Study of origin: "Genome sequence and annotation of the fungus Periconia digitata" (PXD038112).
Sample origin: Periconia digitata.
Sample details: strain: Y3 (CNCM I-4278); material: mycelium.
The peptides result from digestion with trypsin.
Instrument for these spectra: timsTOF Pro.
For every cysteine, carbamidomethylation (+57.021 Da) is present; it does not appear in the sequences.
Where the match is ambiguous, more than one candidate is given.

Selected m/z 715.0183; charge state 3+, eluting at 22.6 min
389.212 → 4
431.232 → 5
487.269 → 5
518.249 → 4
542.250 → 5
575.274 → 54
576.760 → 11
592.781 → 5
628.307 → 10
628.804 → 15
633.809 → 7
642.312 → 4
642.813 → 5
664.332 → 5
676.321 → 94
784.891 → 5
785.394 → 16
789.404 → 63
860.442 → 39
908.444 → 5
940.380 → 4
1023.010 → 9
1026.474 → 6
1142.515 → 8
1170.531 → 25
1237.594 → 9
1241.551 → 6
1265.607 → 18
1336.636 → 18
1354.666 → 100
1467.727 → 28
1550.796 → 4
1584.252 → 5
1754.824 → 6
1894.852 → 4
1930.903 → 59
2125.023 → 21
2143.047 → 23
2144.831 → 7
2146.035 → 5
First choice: VLDASTHSQSGSLAITGEVDR, probability 99%
Formula: C88H147N27O35
Monoisotopic mass: 2142.0553 Da
Precursor error: -10.4 ppm
Backbone bonds with an ion: 11 of 20
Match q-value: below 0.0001
Protein's organism: Periconia digitata
Precursor neutral mass: 2142.033 Da
Stretches of unproven order: V1-L2, A4-S10, V19-R21
Interpreted peaks: 389.212 is y3; 487.269 is y9^2; 518.249 is y4; 542.250 is b11^2; 575.274 is y5; 576.760 is b12-H2O^2; 633.809 is b13-NH3^2; 642.312 is b13^2; 642.813 is b13^2 iso1; 676.321 is y6; 784.891 is b16^2; 789.404 is y7; 860.442 is y8; 908.444 is y18^2; 1026.474 is b10; 1170.531 is b12; 1265.607 is b13-H2O; 1336.636 is b14-H2O; 1354.666 is b14; 1467.727 is b15; 1550.796 is b16-H2O; 1754.824 is b18; 1930.903 is y19; 2143.047 is prec